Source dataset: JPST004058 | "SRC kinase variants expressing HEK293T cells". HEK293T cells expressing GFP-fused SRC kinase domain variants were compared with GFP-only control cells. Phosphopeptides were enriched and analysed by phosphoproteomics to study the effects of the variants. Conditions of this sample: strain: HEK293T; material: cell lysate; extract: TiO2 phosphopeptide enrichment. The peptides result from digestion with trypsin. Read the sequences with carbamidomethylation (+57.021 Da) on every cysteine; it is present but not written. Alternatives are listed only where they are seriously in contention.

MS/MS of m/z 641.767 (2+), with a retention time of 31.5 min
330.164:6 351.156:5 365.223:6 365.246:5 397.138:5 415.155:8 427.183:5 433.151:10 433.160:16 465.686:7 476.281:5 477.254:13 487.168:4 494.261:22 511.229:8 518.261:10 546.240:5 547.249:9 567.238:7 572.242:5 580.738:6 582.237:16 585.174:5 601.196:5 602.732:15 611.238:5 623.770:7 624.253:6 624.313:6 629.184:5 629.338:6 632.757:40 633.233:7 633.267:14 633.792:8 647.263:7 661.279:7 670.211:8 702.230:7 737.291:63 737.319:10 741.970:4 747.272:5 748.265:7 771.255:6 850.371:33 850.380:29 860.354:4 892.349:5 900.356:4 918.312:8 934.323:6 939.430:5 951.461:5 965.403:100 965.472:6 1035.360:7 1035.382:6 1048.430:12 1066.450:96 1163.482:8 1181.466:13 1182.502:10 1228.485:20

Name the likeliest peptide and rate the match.
TDTDLY(+79.97)EFAK - 99%

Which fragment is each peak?
mz,ion
330.164,int. TDL
365.223,y3
433.160,b4
494.261,y4
546.240,b5
582.237,y9-H2O 2+
632.757,precursor-H2O 2+
633.233,int. LY(+79.97)EF
737.291,y5
771.255,b6-H2O
850.371,y6
918.312,b7
965.403,y7
1048.430,y8-H2O
1066.450,y8
1181.466,y9

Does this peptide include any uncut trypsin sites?
No missed cleavages.

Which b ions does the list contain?
b4, b5 and b7.

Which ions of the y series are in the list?
y3, y4, y5, y6, y7, y8 and y9.

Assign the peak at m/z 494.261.
m/z 494.261: y4, the last 4 residues (EFAK), charge 1+.